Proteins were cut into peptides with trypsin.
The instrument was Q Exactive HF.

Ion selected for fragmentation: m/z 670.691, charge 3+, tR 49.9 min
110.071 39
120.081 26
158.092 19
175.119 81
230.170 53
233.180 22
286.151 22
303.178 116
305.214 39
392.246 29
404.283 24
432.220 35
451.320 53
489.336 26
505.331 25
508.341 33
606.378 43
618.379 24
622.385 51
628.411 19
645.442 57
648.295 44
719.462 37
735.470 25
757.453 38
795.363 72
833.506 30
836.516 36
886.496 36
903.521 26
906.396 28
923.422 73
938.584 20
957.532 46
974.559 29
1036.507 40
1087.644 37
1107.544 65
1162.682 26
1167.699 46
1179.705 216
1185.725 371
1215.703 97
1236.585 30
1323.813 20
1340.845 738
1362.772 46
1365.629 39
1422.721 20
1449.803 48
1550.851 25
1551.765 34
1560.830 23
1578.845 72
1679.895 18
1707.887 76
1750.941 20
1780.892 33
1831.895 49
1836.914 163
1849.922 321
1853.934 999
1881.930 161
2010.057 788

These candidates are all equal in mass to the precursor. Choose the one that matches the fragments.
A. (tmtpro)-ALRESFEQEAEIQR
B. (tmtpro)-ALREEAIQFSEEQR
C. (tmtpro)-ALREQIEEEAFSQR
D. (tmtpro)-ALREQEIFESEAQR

B, peptide (tmtpro)-ALREEAIQFSEEQR. Matched b and y fragment ions: 7 for A, 20 for B, 7 for C and 7 for D.

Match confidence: firm, 99%
Fragment assignments:
mz,ion
120.081,imm. F
158.092,y1-NH3
175.119,y1
286.151,y2-NH3
303.178,y2
305.214,whole tag
432.220,y3
489.336,b2
628.411,b3-NH3
645.442,b3
648.295,y5
757.453,b4-NH3
795.363,y6
886.496,b5-NH3
903.521,b5
906.396,y7-NH3
923.422,y7
957.532,b6-NH3
974.559,b6
1036.507,y8
1087.644,b7
1107.544,y9
1215.703,b8
1236.585,y10
1362.772,b9
1365.629,y11
1449.803,b10
1550.851,a11
1560.830,b11-H2O
1578.845,b11
1679.895,a12
1707.887,b12
2010.057,p